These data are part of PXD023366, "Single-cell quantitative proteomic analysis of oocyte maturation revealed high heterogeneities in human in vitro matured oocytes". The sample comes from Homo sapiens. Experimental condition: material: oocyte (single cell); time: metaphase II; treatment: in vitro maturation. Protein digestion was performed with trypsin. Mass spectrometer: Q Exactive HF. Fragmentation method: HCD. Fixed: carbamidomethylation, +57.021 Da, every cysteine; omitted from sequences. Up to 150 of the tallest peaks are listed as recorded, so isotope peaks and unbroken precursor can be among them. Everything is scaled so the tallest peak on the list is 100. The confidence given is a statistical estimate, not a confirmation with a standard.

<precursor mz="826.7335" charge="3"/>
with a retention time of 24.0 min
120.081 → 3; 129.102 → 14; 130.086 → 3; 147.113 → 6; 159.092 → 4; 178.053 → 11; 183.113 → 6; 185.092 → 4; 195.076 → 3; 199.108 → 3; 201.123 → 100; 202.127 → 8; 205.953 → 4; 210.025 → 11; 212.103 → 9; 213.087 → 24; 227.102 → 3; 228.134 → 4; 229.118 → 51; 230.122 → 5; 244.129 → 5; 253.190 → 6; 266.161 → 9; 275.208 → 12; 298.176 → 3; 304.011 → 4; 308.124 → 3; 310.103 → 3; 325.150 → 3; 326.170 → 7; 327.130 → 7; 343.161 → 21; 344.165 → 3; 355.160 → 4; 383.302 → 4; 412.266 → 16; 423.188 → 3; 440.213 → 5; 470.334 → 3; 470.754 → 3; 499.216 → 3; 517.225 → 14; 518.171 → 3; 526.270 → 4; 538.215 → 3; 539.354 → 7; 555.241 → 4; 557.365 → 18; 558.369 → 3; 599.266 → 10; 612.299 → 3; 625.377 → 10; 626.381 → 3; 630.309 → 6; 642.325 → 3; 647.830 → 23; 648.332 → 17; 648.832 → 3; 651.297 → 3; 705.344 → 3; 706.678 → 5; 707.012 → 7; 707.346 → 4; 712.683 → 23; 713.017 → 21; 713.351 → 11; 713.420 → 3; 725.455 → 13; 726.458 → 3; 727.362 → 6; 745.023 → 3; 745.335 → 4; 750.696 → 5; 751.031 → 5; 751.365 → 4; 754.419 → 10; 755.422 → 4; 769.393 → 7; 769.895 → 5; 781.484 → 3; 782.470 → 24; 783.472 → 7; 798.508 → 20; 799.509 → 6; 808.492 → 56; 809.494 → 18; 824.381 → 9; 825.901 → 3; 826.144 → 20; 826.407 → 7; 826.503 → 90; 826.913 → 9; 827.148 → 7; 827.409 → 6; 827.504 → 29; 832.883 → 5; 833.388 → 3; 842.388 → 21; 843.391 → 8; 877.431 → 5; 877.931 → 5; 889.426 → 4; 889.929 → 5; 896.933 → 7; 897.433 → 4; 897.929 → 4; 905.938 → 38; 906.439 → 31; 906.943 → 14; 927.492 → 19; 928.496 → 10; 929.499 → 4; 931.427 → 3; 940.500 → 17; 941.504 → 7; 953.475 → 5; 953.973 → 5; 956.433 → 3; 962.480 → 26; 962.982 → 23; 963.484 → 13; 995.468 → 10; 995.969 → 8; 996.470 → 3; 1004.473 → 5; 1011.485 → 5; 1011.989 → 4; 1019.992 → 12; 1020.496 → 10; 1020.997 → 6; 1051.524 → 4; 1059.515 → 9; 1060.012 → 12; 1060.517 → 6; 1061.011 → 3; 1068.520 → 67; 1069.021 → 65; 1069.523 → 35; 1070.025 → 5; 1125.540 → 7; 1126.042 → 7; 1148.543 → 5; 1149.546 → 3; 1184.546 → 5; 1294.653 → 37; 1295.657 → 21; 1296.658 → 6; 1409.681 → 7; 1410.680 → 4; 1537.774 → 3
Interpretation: DLNPDIGTDKDPEQWENVHKK (prob. 99%)
Formula: C107H164N30O38 | Theoretical neutral mass: 2477.1823 Da | Explained intensity: 63% | Source protein: L-lactate dehydrogenase A-like 6A (LDHAL6A, Q6ZMR3) | Residues: 213-233 | Taxon: Homo sapiens | Order not fixed by the main ion series: D1-L2, T8-D9, P12-Q14, N17-V18
Explained peaks: 201.123 a2, 1068.520 y18^2, 1069.021 y18^2 M+1, 229.118 b2, 905.938 y15^2, 1294.653 y10, 1069.523 y18^2 M+2, 906.439 y15^2 M+1, 962.480 y16^2, 213.087 internal PD, 712.683 y18^3, 962.982 y16^2 M+1, 647.830 y10^2, 343.161 b3, 1295.657 y10 M+1, 713.017 y18^3 M+1, 648.332 y10^2 M+1, 940.500 y7, 412.266 y3, 906.943 y15^2 M+2, 129.102 y1-H2O, 963.484 y16^2 M+2, 1060.012 y18-H2O^2 M+1, 275.208 y2, 1019.992 y17^2, 713.351 y18^3 M+2, 1020.496 y17^2 M+1, 599.266 internal PDIGTD, 625.377 y5, 754.419 y6, 266.161 internal HK, 1059.515 y18-H2O^2, 212.103 internal NP, 202.127 a2 M+1, 941.504 y7 M+1, 896.933 y15-H2O^2, 326.170 internal PDI, 1125.540 y19^2, 1409.681 y11, 327.130 internal NPD, 1126.042 y19^2 M+1, 769.393 y12^2, 1060.517 y18-H2O^2 M+2, 1296.658 y10 M+2, 147.113 y1, 1020.997 y17^2 M+2, 1184.546 b11, 953.973 y16-H2O^2 M+1, 751.031 y19^3 M+1, 877.931 y14^2 M+1, 1070.025 y18^2 M+3, 953.475 y16-H2O^2, 230.122 b2 M+1, 877.431 y14^2, 1011.485 y17-NH3^2, 440.213 b4, 750.696 y19^3, 244.129 internal DK, 769.895 y12^2 M+1, 1410.680 y11 M+1, 897.433 y15-H2O^2 M+1, 228.134 internal LN, 897.929 y15-H2O^2 M+2, 185.092 internal PD-CO, 751.365 y19^3 M+2, 159.092 immonium W, 355.160 internal PEQ, 526.270 y8-NH3^2, 555.241 b5, 1011.989 y17-NH3^2 M+1, 755.422 y6 M+1, 1061.011 y18-H2O^2 M+3, 227.102 internal PE, 648.832 y10^2 M+2, 325.150 b3-H2O, 130.086 y1-NH3, 470.754 y7^2, 538.215 b5-NH3, 705.344 y11^2, 651.297 b6-NH3, 423.188 b4-NH3, 344.165 b3 M+1, 199.108 internal PE-CO, 1537.774 y12, 626.381 y5 M+1